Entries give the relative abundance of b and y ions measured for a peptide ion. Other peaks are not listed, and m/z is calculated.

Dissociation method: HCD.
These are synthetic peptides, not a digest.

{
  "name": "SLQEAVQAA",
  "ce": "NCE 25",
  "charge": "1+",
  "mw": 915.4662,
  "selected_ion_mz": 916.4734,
  "mz": [201.123,289.151,329.182,388.219,458.225,459.256,529.262,588.299,628.330,716.357,756.389,827.426],
  "intensity": [27,119,107,71,213,64,948,47,999,75,359,863],
  "assignment": ["b2+","y3+","b3+","y4+","b4+","y5+","b5+","y6+","b6+","y7+","b7+","b8+"]
}

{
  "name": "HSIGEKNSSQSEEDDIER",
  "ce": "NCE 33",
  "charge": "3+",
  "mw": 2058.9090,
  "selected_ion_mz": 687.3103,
  "mz": [175.119,225.098,304.162,417.246,427.212,524.246,532.273,647.299,768.842,776.342,861.874,905.385,918.416,940.448,961.932,992.417,1120.475,1294.539],
  "intensity": [474,757,186,224,173,302,270,332,253,471,282,400,428,262,362,999,242,162],
  "assignment": ["y1+","b2+","y2+","y3+","b8++","b5+","y4+","y5+","y13++","y6+","y15++","y7+","y16++","b9+","y17++","y8+","y9+","y11+"]
}

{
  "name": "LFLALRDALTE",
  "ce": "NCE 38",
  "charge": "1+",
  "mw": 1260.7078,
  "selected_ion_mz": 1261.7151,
  "mz": [148.060,249.108,261.160,374.244,445.281,558.365,704.357,714.466,817.441,829.493,888.479,900.530,1001.563,1013.614,1114.662,1148.631],
  "intensity": [11,46,999,616,323,43,49,112,34,228,25,34,22,30,38,9],
  "assignment": ["y1+","y2+","b2+","b3+","b4+","b5+","y6+","b6+","y7+","b7+","y8+","b8+","y9+","b9+","b10+","y10+"]
}

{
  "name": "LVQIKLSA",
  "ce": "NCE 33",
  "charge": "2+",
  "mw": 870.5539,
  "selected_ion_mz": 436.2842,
  "mz": [177.087,213.160,290.171,341.218,379.742,418.266,454.302,531.350,582.397,659.409,695.481,758.477],
  "intensity": [332,488,95,324,5,999,16,305,113,150,13,31],
  "assignment": ["y2+","b2+","y3+","b3+","y7++","y4+","b4+","y5+","b5+","y6+","b6+","y7+"]
}

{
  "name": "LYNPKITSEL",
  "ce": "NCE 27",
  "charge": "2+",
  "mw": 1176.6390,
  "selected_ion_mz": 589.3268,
  "mz": [132.102,261.145,277.155,348.177,391.198,394.232,415.742,449.224,451.253,459.258,488.250,523.779,532.785,562.308,616.345,690.403,729.429,787.456,830.477,901.499,917.509,1046.552,1064.562],
  "intensity": [501,62,801,59,358,37,9,41,85,17,14,67,24,36,43,118,115,999,136,892,164,351,138],
  "assignment": ["y1+","y2+","b2+","y3+","b3+","y7++","b7++","y4+","y8++","b8++","b4+","b9++","y9++","y5+","b5+","y6+","b6+","y7+","b7+","y8+","b8+","b9+","y9+"]
}

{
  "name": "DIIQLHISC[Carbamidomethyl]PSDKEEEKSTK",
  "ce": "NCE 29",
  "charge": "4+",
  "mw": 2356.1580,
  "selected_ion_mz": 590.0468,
  "mz": [147.113,229.118,248.160,335.193,342.202,425.711,426.546,463.287,489.759,503.257,590.788,592.281,629.975,639.315,672.662,710.356,719.330,721.373,748.051,754.382,762.846,819.388,850.415,887.917,944.459,1008.489],
  "intensity": [64,168,14,26,21,9,8,14,23,9,59,84,111,105,115,999,17,25,10,12,75,76,17,78,62,9],
  "assignment": ["y1+","b2+","y2+","y3+","b3+","y7++","y11+++","y4+","y8++","b13+++","y10++","y15+++","y16+++","y11++","y17+++","y18+++","y12++","y6+","y19+++","b13++","y13++","y14++","y7+","y15++","y16++","y17++"]
}

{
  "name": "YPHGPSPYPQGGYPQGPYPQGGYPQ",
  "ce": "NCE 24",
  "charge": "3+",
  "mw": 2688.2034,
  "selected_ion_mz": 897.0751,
  "mz": [147.076,244.129,407.193,619.783,701.315,746.347,813.870,899.405,972.439,1006.463,1084.995,1113.506,1142.016,1215.051,1223.548,1238.559,1288.596,1401.622,1943.871],
  "intensity": [107,999,68,26,41,56,40,48,136,30,41,29,185,76,460,36,36,109,31],
  "assignment": ["y1+","y2+","y3+","b12++","b13++","y7+","b15++","b8+","b18++","y9+","b20++","b21++","b22++","y23++","b23++","b12+","y12+","b13+","b18+"]
}